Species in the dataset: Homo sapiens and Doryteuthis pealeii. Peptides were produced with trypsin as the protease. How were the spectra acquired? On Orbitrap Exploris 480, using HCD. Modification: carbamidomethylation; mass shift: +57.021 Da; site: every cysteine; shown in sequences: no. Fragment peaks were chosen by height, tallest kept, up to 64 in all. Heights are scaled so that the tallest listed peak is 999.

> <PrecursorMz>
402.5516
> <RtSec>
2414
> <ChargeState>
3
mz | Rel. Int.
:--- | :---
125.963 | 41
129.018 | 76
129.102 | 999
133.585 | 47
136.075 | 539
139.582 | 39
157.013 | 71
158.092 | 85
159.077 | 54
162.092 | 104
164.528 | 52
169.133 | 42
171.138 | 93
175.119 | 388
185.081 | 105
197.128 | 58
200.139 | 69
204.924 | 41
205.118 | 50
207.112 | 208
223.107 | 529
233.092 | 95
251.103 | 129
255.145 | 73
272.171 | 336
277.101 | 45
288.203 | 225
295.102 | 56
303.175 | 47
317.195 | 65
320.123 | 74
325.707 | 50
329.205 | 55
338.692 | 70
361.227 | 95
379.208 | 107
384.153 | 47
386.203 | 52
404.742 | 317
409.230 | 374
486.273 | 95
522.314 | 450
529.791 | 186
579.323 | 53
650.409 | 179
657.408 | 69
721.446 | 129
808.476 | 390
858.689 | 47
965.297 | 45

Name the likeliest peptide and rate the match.
FSYSAKIHPR
Estimated probability: 99%
Lower-ranked matches: nothing close

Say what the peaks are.
136.075,Imm-Y
223.107,internal-SY-CO
522.314,y4+
808.476,y7+
175.119,y1+
409.230,y3+
272.171,y2+
404.742,y7++
207.112,a2+
529.791,y9++
650.409,y5+
251.103,internal-SY
721.446,y6+
233.092,internal-SY-H2O
361.227,y6++
486.273,y8++
158.092,y1-NH3+
255.145,y2-NH3+
200.139,internal-AK
317.195,y5-NH3++
159.077,internal-SA
205.118,y3++
325.707,y5++

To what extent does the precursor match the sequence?
Calculation gives m/z 402.5524, hence an error of -1.9 ppm.

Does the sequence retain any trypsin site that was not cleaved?
1, C-terminal to K6.